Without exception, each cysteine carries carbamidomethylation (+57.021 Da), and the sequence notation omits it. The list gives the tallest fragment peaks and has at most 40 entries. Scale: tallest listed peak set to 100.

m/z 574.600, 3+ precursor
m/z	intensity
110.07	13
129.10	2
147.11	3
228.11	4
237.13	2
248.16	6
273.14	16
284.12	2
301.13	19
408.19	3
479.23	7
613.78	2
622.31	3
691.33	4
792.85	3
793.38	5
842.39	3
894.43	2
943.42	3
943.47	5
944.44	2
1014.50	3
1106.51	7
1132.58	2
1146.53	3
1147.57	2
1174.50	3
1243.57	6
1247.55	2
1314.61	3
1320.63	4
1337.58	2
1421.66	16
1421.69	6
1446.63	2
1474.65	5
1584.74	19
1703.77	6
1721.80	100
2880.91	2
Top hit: HYTSTGVREPDACTK (near certain)
Modified residues: only the fixed ones
Explained intensity: 74%
Bonds covered: 7 of 14
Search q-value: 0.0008
Residues the ladder does not order: S4-D11
Marked peaks: [(110.07, "H immonium"), (147.11, "y1"), (248.16, "y2"), (273.14, "a2"), (301.13, "b2"), (408.19, "y3"), (479.23, "y4"), (613.78, "b11-NH3^2"), (1243.57, "b11"), (1314.61, "b12"), (1320.63, "y12"), (1421.66, "y13"), (1474.65, "b13"), (1584.74, "y14"), (1721.80, "prec")]

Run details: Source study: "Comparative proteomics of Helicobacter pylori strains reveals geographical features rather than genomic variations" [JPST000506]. Recorded for this sample: organism: Helicobacter pylori. The digesting enzyme was trypsin.